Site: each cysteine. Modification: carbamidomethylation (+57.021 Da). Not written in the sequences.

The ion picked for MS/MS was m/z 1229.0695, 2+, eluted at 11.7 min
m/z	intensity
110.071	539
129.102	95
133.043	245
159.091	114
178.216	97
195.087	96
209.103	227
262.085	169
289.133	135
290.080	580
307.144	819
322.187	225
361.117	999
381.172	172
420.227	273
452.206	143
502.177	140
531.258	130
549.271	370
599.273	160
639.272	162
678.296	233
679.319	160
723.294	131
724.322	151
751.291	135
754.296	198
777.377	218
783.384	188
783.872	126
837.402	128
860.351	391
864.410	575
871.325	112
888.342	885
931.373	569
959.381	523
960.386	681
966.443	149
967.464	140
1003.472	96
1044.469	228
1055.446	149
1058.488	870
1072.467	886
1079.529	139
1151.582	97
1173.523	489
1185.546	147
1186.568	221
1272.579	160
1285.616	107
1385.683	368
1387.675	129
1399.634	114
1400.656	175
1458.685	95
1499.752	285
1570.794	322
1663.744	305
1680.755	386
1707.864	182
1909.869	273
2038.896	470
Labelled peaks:
  361.12 b3
  1072.47 b9
  888.34 b7
  1058.49 y9
  307.14 y2
  290.08 b2
  864.41 y7
  110.07 H immonium
  959.38 b8
  1173.52 y10
  860.35 a7
  1680.76 b15
  549.27 y4
  1385.68 y12
  420.23 y3
  133.04 a1
  1044.47 a9
  209.10 internal-HA
  322.19 internal-HAI
  777.38 y6
  262.09 a2
  1272.58 y11
  1185.55 b10
  452.21 internal-GWHA
  751.29 b6
  289.13 y2-H2O
  723.29 a6
  531.26 y4-H2O
  1399.63 b12
  159.09 W immonium
  195.09 internal-GH
  129.10 y1-H2O
Proposed peptide: CEAFGWHAIIVDGHSVEELCK
Chance of being right: 99%
Monoisotopic mass: 2456.1253 Da
Precursor error: -0.3 ppm
Share of listed intensity explained: 64%
Cleavages seen: 14 of 20
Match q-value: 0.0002
Observed mass: 2456.124 Da
Order taken from the database: C1-E2, F4-W6, G13-H14, V16-E17, C20-K21

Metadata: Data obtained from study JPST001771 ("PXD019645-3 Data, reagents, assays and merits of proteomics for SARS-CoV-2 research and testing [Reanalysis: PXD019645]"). Sample details: material: cells. The sample was digested using trypsin. Acquired on Orbitrap Fusion Lumos.